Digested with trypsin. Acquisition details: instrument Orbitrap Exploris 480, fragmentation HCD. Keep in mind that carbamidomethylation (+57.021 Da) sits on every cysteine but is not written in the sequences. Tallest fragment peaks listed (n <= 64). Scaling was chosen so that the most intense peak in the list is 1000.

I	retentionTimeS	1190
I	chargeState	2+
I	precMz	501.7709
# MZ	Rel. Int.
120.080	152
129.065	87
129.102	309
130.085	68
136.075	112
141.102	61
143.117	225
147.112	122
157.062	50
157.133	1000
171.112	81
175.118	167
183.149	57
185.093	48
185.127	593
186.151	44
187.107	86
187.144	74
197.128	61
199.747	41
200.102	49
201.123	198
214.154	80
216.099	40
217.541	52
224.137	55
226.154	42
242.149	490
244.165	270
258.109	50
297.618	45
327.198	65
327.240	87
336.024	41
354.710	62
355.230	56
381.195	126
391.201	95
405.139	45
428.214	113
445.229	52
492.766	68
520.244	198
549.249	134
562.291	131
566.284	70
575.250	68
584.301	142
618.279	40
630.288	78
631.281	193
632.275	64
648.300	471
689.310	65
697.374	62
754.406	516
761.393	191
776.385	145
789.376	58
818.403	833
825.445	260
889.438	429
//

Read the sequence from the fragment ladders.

Precursor m/z = 501.7709, charge = 2+, neutral mass = 1001.527 Da.

Start at 19.018 (water plus a proton) and follow the y series from the C-terminus:
y1 147.112: +128.094 = K
y2 244.165: +97.053 = P
y3 391.201: +147.036 = M(+15.99)
y4 520.244: +129.043 = E
y5 648.300: +128.056 = Q
y6 761.393: +113.093 = L/I
y7 818.403: +57.010 = G
y8 889.438: +71.035 = A
From the last y ion to the intact peptide (MH+): 113.10 = L/I

b series, N-terminal residue first, counted from a proton (1.007):
b2 185.127: +184.120 = possibly A + L/I
b3 242.149: +57.022 = G
b4 355.230: +113.081 = L/I

The matched sequence, LAGLQEM(+15.99)PK, has a theoretical mass of 1001.522 Da. Caveat: nothing in these steps tells L from I.

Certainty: strong, 90%
Ion assignments: internal AG 129.065, y(1)-H2O 129.102, y(1)-NH3 130.085, internal GL-CO 143.117, y(1) 147.112, a(2) 157.133, internal GL 171.112, b(2) 185.127, a(3) 214.154, b(3)-H2O 224.137, y(2)-H2O 226.154, b(3) 242.149, y(2) 244.165, internal QE 258.109, a(4) 327.240, b(4) 355.230, y(6)^2 381.195, y(3) 391.201, internal GLQE 428.214, y(8)^2 445.229, parent-H2O^2 492.766, y(4) 520.244, y(5)-CH4SO 584.301, y(5)-H2O 630.288, y(5)-NH3 631.281, y(5) 648.300, y(7)-CH4SO 754.406, y(6) 761.393, y(7) 818.403, y(8)-CH4SO 825.445, y(8) 889.438